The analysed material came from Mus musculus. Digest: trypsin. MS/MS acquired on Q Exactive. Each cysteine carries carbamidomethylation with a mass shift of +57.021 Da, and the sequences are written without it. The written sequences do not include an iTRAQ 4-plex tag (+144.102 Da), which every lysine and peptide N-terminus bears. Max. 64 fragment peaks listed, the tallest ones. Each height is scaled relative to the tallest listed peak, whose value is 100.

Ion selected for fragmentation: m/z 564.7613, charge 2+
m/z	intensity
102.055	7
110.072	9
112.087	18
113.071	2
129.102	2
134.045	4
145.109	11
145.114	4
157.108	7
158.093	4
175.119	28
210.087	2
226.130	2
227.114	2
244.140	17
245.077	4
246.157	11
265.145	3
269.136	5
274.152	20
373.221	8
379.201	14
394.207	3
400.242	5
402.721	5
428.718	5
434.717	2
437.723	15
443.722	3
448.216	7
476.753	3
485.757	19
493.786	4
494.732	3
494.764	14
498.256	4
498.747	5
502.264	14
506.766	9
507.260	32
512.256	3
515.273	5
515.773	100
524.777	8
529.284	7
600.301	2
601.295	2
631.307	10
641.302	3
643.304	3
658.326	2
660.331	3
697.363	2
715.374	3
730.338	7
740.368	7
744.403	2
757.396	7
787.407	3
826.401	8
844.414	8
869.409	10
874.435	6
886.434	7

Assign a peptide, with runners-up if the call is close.
EVEERS[Phospho]R (confidence 0.99)

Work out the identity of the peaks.
Imm-E 102.055 | Imm-R-NH3 112.087 | cleaved tag 145.109 | y1-H2O+ 157.108 | y1-NH3+ 158.093 | y1+ 175.119 | y2-H3PO4+ 244.140 | a1+ 246.157 | y4-H3PO4++ 265.145 | b1+ 274.152 | b2+ 373.221 | y6-H3PO4++ 379.201 | b5++ 394.207 | y3-H3PO4+ 400.242 | b6-H3PO4++ 428.718 | b3+ 502.264 | parent-H3PO4++ 515.773 | y4-H3PO4+ 529.284 | b4+ 631.307 | y5-H3PO4+ 658.326 | y6-H3PO4+ 757.396 | b5+ 787.407

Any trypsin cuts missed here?
1; cleavage was missed after R5.

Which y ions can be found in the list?
y1.

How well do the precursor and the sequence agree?
m/z calculated: 564.7620. Resulting error: -1.2 ppm.